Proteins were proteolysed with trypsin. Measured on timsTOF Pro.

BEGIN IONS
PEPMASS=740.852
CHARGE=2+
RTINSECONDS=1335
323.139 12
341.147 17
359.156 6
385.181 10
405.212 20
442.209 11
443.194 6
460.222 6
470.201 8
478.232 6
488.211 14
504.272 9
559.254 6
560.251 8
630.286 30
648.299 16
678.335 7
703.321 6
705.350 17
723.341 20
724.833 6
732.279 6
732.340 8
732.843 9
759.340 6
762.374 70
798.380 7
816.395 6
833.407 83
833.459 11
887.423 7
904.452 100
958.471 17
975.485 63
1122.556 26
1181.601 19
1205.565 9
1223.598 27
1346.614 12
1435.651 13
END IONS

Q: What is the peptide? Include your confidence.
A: EQTFAAAGNSVGNSK
Chance of being right: 0.99

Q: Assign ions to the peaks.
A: 405.212 y4 | 504.272 y5 | 705.350 y7 | 762.374 y8 | 833.407 y9 | 904.452 y10 | 975.485 y11 | 1122.556 y12 | 1223.598 y13 | 359.156 b3 | 648.299 b6 | 816.395 y9-NH3 | 887.423 y10-NH3 | 958.471 y11-NH3 | 341.147 b3-H2O | 488.211 b4-H2O | 559.254 b5-H2O | 630.286 b6-H2O | 759.340 b8-NH3 | 732.340 precursor-NH3++ | 732.843 precursor-NH3++ M+1

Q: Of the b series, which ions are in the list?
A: b3 and b6.